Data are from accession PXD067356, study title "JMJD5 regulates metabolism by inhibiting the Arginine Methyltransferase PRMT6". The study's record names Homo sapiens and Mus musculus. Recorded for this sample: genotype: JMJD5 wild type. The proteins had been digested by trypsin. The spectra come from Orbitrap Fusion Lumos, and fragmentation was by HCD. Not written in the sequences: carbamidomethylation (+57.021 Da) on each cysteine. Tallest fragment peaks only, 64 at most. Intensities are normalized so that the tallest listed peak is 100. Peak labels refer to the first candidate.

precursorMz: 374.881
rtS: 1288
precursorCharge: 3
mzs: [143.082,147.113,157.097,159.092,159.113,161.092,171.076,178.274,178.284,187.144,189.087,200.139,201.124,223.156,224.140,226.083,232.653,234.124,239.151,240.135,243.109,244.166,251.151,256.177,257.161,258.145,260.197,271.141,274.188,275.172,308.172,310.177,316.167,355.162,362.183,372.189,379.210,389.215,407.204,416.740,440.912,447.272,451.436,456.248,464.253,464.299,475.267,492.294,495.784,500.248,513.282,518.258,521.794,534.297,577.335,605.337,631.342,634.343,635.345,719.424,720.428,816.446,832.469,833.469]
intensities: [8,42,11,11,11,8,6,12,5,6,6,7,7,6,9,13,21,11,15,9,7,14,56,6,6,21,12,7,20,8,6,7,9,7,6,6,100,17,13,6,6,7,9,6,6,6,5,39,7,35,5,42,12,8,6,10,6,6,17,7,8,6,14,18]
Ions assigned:
y1 +K 147.113
y2 +Q 275.172
y3 +N 389.215
y4 +E 518.258
y5 +L 631.342
b2 +LH 251.151
b3 +Q 379.210
b4 +L 492.294
y2-H2O 257.161
y2-NH3 258.145
y3-NH3 372.189
y4-H2O 500.248
b3-NH3 362.183
b4-NH3 475.267
a2 223.156
a4 464.299
int NQ 243.109
Rank 1: LHQLLENQK
Confidence in the match: almost certain, 99%
Modified residues: none; Molecular formula: C49H83N15O15; Monoisotopic mass: 1121.6193 Da; Matched intensity: 48%; Backbone bonds with an ion: 7 of 8; Protein match: Uveal autoantigen with coiled-coil domains and ankyrin repeats (UACA, Q9BZF9); Location: 1152-1160; Order taken from the database: L1-H2